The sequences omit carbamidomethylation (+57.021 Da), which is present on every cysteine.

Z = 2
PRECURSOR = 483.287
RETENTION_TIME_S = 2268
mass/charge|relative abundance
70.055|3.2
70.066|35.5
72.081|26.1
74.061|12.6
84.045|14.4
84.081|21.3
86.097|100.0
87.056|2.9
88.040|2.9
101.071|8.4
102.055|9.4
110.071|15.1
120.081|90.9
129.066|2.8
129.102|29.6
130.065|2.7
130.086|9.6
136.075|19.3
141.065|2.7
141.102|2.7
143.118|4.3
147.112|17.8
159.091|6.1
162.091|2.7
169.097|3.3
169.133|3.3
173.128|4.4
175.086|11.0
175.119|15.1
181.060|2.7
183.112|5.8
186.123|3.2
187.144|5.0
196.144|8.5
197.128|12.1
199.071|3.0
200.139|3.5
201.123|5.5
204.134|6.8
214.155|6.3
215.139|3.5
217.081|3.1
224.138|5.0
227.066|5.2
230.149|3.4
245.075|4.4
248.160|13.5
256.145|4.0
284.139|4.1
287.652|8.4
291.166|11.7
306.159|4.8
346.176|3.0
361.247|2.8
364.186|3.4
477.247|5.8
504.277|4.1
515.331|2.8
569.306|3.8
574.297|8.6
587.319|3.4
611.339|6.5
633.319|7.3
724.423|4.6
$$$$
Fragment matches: {"74.061": "immonium T", "84.045": "immonium Q-17", "84.081": "immonium K-17", "86.097": "immonium L/I", "101.071": "a1", "129.102": "y1-18", "130.086": "y1-17", "136.075": "immonium Y", "147.112": "y1", "214.155": "a2", "224.138": "b2-18", "230.149": "y2-18", "248.160": "y2", "346.176": "int(LSY-18)", "361.247": "y3", "364.186": "int(LSY)", "587.319": "b5-18", "611.339": "y5", "724.423": "y6"}
ID: QLLSYITK - secure, 99%
Calculated mass: 964.5593 Da | Matched intensity: 43% | Species: Homo sapiens | Order taken from the database: Q1-L2, S4-Y5

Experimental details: Organism: Homo sapiens. Sample conditions: strain: UM-UC-3; material: cultured cells; genotype: empty vector control; health: urothelial carcinoma; medium: DMEM GlutaMAX with 10% fetal calf serum. Protease: trypsin. The fragmentation method was HCD, and the measurements were made on Q Exactive.